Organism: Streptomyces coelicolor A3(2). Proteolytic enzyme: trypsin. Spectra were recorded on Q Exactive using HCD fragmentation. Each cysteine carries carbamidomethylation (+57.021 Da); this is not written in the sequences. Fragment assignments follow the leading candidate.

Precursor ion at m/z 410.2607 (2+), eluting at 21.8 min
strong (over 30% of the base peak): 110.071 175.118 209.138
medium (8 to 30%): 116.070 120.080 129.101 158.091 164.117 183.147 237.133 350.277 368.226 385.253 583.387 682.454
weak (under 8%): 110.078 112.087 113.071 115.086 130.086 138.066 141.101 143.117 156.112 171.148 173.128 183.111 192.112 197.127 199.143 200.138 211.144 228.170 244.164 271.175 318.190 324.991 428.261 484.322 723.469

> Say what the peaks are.
110.071 (immonium H), 112.087 (immonium R-17), 158.091 (y1-17), 171.148 (internal-VV-28), 175.118 (y1), 183.147 (internal-PL-28), 197.127 (internal-VP), 199.143 (internal-VV), 209.138 (a2), 211.144 (internal-PL), 237.133 (b2), 271.175 (y2-17), 318.190 (b3-18), 368.226 (y3-17), 385.253 (y3), 484.322 (y4), 583.387 (y5), 682.454 (y6)

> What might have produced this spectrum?
  HVVVPLR: 0.99

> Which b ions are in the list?
b2.

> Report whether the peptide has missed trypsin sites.
There are none.

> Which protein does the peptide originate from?
Oxidoreductase (SCO3092, Q8CJX7), residues 35 to 41 (other genes whose proteins hold it: 1).

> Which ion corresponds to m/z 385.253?
m/z 385.253 = y3; the last 3 residues (PLR), charge 1+.